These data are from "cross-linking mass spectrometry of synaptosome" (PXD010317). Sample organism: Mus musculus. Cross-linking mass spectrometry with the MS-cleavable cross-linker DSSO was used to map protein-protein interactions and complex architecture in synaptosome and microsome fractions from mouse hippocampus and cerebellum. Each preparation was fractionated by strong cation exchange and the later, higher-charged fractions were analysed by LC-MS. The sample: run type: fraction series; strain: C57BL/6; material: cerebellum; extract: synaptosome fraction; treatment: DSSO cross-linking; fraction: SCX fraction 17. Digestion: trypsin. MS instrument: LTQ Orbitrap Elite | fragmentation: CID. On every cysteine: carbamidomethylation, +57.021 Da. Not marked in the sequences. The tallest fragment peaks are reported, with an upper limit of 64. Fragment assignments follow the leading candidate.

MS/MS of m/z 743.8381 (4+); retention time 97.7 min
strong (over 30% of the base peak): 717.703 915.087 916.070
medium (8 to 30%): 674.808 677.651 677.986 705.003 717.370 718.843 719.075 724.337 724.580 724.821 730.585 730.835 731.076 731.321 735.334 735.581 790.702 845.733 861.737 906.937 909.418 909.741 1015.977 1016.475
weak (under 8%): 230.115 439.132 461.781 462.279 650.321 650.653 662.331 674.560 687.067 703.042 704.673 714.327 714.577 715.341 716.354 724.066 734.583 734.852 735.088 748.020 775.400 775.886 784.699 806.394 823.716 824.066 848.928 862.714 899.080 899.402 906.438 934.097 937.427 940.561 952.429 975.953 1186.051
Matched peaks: 718.84 [y14++], 775.40 [y15++], 848.93 [y16++], 906.44 [y17++], 650.32 [y18+++], 704.67 [y19+++], 790.70 [y21+++], 823.72 [y22+++], 861.74 [y23+++], 915.09 [y24+++], 230.12 [b2], 650.65 [y18+++ isotope], 705.00 [y19+++ isotope], 906.94 [y17++ isotope]
Plausible peptides:
1. TQCNVEEYHDFLNSGGGACLFNKPSK, probability 0.55
Precursor neutral mass: 2971.323 Da